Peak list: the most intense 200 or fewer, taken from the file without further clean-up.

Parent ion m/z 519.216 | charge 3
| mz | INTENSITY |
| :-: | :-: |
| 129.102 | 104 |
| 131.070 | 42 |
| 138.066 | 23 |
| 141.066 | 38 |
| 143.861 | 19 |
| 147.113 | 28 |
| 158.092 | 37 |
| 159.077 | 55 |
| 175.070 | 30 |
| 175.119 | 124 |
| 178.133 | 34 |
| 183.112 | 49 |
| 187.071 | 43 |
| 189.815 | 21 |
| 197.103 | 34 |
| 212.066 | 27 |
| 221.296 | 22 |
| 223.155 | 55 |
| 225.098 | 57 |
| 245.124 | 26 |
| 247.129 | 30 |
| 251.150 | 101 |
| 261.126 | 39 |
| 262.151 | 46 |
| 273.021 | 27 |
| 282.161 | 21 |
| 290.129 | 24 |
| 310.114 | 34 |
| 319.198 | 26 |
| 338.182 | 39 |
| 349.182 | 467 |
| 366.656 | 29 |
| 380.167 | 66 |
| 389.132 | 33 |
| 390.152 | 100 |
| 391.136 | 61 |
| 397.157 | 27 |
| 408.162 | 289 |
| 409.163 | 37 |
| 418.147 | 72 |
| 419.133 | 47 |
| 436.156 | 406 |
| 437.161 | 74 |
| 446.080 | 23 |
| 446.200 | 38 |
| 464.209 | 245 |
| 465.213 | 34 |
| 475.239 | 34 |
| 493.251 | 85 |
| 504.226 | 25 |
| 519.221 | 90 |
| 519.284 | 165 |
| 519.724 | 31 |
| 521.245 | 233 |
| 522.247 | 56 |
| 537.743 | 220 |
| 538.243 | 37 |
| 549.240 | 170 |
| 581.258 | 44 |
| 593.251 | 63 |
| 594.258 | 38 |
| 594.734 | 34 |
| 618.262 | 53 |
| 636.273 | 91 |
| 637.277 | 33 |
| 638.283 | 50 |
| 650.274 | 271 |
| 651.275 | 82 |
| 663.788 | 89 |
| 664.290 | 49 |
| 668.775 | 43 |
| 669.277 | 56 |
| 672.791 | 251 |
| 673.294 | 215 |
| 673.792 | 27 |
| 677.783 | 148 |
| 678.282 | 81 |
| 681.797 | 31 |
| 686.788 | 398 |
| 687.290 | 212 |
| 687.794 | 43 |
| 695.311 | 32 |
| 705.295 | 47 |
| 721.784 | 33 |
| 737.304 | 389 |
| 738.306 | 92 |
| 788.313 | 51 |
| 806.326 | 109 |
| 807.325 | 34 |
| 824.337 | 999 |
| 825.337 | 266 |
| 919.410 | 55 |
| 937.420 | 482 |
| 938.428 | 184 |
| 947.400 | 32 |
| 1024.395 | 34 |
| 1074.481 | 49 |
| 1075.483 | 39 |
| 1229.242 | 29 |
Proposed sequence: LS(ph)NSHLSSGEDSSR
Match confidence: 99%
Other candidates: nothing close
Theoretical neutral mass: 1554.6311 Da
Explained intensity: 61%
Protein match: NPH3 domain-containing protein (Mp_5g17270, A0AAF6BJA3)
Species: Marchantia polymorpha
Neutral mass: 1554.626 Da
Stretches of unproven order: none
Fragment ions:
ion	m/z
y1-17	158.09
int GE-28	159.08
int SS	175.07
y1	175.12
b2-98	183.11
int GE	187.07
int SH-28	197.10
int HL-28	223.16
int SH	225.10
y2-17	245.12
int HL	251.15
b5-98^2	261.13
y2	262.15
b5^2	310.11
int SHL	338.18
y3	349.18
b6^2	366.66
int SGED	389.13
y4-18	446.20
y4	464.21
y4 M+1	465.21
b5-98	521.25
b5-98 M+1	522.25
y10^2	537.74
y10^2 M+1	538.24
y11^2	581.26
y5	593.25
y5 M+1	594.26
y12^2	638.28
y6	650.27
y6 M+1	651.28
y13-98^2	672.79
y13-98^2 M+1	673.29
y13-98^2 M+2	673.79
y13^2	721.78
y7	737.30
y7 M+1	738.31
y8-18	806.33
y8-18 M+1	807.33
y8	824.34
y8 M+1	825.34
y9-18	919.41
y9	937.42
y9 M+1	938.43
y10	1074.48
y10 M+1	1075.48

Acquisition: Sampled organism(s): Marchantia polymorpha. The protease here was trypsin. Setup: Orbitrap Exploris 480, HCD.